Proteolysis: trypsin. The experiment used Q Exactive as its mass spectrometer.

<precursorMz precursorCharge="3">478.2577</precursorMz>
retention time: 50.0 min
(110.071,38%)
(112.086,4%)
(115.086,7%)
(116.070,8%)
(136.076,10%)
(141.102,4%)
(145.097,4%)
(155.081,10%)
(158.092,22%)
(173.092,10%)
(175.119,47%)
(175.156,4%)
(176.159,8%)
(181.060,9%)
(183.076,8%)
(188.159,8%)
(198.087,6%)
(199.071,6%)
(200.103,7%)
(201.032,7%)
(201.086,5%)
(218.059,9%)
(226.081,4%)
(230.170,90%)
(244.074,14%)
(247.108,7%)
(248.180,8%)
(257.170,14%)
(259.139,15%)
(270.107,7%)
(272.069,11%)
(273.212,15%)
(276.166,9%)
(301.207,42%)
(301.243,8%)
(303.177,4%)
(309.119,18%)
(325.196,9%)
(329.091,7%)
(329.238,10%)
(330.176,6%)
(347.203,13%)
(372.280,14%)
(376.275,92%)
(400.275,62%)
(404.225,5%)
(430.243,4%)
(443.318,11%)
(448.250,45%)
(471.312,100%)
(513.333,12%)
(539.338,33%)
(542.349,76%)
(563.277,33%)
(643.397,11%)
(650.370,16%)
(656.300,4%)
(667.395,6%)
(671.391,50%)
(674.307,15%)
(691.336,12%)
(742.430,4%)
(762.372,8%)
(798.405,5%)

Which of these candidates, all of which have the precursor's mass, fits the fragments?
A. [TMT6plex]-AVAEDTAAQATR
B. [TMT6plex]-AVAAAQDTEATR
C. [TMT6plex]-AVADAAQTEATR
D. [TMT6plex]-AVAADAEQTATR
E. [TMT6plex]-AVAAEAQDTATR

Answer: E ([TMT6plex]-AVAAEAQDTATR).

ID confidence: high, 99%
Fragment matches:
  471.31 b3
  230.17 whole tag
  542.35 b4
  400.28 b2
  671.39 b5
  175.12 y1
  448.25 y4
  301.21 b1
  563.28 y5
  158.09 y1-17
  259.14 y2-17
  674.31 y6-17
  273.21 a1
  372.28 a2
  347.20 y3
  691.34 y6
  643.40 a5
  443.32 a3
  155.08 int(TA-18)
  173.09 int(TA)
  276.17 y2
  762.37 y7
  183.08 int(AE-18)
  200.10 int(AQ)
  330.18 y3-17
  201.09 int(AE)
  742.43 b6
  112.09 R-17 immonium
  145.10 int(TA-28)
  430.24 y4-18